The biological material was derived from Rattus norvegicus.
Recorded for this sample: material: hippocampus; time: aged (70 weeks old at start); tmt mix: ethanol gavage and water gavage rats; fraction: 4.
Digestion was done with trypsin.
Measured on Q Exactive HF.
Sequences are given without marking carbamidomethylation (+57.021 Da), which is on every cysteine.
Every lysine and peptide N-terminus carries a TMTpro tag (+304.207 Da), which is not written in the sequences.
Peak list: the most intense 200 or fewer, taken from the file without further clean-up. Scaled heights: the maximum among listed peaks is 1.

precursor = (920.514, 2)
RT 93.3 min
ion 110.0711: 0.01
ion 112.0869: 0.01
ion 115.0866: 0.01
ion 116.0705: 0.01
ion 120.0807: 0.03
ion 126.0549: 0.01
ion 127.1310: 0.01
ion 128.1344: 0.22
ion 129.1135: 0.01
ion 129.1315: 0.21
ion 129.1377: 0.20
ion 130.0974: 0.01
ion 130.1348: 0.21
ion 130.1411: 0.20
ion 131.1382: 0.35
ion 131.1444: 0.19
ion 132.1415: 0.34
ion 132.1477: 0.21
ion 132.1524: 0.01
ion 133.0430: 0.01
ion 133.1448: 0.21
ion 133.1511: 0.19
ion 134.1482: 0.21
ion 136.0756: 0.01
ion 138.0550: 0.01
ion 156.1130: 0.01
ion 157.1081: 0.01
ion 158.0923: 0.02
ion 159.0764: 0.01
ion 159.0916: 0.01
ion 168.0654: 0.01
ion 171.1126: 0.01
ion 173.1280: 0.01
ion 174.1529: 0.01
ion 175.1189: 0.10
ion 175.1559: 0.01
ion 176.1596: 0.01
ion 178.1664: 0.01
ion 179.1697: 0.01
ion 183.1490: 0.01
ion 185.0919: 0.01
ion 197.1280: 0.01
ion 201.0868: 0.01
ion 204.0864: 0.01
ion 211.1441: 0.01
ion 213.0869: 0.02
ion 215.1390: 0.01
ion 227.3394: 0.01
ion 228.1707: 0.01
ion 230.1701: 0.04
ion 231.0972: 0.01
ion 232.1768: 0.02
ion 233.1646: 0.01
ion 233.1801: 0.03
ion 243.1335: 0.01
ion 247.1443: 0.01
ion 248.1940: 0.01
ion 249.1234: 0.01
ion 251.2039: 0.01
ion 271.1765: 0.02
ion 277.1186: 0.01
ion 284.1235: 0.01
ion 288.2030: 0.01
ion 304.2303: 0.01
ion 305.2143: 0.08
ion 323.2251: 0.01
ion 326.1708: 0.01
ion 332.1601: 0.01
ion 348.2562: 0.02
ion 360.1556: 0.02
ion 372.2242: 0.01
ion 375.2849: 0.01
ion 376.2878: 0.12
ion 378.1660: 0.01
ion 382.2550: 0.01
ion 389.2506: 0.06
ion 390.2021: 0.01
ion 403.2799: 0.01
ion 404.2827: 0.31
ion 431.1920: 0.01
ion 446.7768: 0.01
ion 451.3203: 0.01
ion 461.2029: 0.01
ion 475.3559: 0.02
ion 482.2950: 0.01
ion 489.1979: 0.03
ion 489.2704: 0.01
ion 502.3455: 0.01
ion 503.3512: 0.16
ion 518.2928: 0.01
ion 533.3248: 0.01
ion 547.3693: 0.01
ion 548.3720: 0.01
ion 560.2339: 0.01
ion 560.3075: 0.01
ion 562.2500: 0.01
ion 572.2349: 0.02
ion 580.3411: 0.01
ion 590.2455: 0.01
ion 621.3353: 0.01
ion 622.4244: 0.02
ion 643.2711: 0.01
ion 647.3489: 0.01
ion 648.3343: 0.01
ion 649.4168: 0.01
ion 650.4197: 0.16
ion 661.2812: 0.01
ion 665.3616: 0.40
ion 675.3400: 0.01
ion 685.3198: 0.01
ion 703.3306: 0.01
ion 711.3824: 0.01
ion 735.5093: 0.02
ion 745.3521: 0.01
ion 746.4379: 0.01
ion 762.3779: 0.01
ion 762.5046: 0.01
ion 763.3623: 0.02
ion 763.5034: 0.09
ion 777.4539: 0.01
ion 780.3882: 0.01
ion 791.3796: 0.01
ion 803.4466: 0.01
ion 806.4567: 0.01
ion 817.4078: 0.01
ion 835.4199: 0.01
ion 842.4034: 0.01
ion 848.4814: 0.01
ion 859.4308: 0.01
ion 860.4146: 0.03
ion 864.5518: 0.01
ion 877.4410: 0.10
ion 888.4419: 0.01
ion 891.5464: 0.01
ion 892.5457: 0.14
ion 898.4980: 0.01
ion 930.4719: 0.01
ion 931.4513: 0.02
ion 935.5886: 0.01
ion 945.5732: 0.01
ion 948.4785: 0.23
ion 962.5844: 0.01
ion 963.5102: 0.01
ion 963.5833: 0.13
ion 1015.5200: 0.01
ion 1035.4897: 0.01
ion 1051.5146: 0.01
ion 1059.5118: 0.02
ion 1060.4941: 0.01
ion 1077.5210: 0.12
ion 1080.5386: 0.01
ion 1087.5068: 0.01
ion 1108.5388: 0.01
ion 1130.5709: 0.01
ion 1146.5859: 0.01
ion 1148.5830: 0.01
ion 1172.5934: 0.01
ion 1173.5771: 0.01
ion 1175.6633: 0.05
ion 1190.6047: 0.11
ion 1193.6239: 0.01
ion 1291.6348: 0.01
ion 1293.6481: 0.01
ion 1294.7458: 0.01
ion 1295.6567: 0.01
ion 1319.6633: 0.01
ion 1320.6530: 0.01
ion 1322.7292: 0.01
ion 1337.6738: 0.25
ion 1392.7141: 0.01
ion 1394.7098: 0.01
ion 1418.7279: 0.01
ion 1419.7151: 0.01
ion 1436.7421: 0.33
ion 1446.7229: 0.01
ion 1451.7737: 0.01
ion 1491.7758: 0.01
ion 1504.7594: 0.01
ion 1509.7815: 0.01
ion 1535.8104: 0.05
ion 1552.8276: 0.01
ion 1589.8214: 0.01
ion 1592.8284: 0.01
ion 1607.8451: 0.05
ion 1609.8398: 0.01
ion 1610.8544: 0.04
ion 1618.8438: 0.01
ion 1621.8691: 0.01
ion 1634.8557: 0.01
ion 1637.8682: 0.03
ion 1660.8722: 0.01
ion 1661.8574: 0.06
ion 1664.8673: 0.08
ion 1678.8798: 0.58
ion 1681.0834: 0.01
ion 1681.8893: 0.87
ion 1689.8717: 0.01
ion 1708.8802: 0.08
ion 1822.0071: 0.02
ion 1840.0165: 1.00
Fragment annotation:
1840.02  prec
665.36  y_5
131.14  reporter ion
132.14  reporter ion
1436.74  y_12
404.28  b_1
1337.67  y_11
948.48  y_8
128.13  reporter ion
129.13  reporter ion
134.15  reporter ion
130.13  reporter ion
133.14  reporter ion
132.15  reporter ion
129.14  reporter ion
130.14  reporter ion
131.14  reporter ion
133.15  reporter ion
503.35  b_2
650.42  b_3
892.55  b_5
963.58  b_6
376.29  a_1
1077.52  y_9
1190.60  y_10
175.12  y_1
877.44  y_7
763.50  b_4
305.21  whole tag
389.25  y_3
1175.66  b_8
489.20  internal PDFE
860.41  y_7-NH3
120.08  Imm-F
213.09  internal PD
622.42  a_3
763.36  y_6-NH3
735.51  a_4
931.45  y_8-NH3
1059.51  y_9-H2O
158.09  y_1-NH3
271.18  y_2-NH3
475.36  a_2
360.16  internal PDF
288.20  y_2
372.22  y_3-NH3
1451.77  b_10
518.29  y_4
590.25  internal PDFET
780.39  y_6
864.55  a_5
215.14  internal TL
648.33  y_5-NH3
703.33  internal PDFETL
930.47  y_8-H2O
1322.73  b_9
647.35  y_5-H2O
431.19  internal APDF
935.59  a_6
277.12  internal FE
284.12  internal APD
1418.73  y_12-H2O
112.09  Imm-R-NH3
127.13  reporter ion
378.17  internal FET
1552.83  b_11
390.20  internal FIE
1319.66  y_11-H2O
489.27  internal VFIE
243.13  internal IE
762.38  y_6-H2O
247.14  internal VF
945.57  b_6-H2O
1060.49  y_9-NH3
859.43  y_7-H2O
1173.58  y_10-NH3
1172.59  y_10-H2O
197.13  internal TL-H2O
157.11  y_1-H2O
185.09  internal PD-CO
201.09  internal EA
129.11  Imm-R
249.12  internal FE-CO
132.15  reporter ion
231.10  internal ET
Proposed peptides: {"VVFIEAPDFETLR": "99%"}
Monoisotopic mass: 1839.0103 Da | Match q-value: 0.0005 | Source protein: MAGUK p55 subfamily member 2 (Mpp2, D3ZAA9) | Position in protein: 465-477 | Protein's organism: Rattus norvegicus | Measured neutral mass: 1839.013 Da | Residues the ladder does not order: none